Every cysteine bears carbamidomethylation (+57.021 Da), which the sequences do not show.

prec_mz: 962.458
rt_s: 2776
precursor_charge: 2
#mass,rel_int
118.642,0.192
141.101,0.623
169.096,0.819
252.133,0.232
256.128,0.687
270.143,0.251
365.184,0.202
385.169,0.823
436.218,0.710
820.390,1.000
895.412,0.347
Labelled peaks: no ion series assigned
Interpretation: not identified

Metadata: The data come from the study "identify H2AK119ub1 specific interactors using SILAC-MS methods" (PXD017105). The sample originates from Homo sapiens. SILAC-labelled 293T nuclear extract; pull-down with biotinylated H2A or H2AK119ub1 mononucleosomes on streptavidin beads; light and heavy eluates combined, in-gel digested; nano-LC-MS/MS on Easy nLC 1000 with Q Exactive. Experimental condition: strain: HEK293T; material: nuclear extract pull-down; extract: mononucleosome pull-down, in-gel digest; bait: H2AK119ub1 mononucleosome and unmodified H2A mononucleosome mixed. The digest was prepared with trypsin. Instrument: Q Exactive (fragmentation by HCD).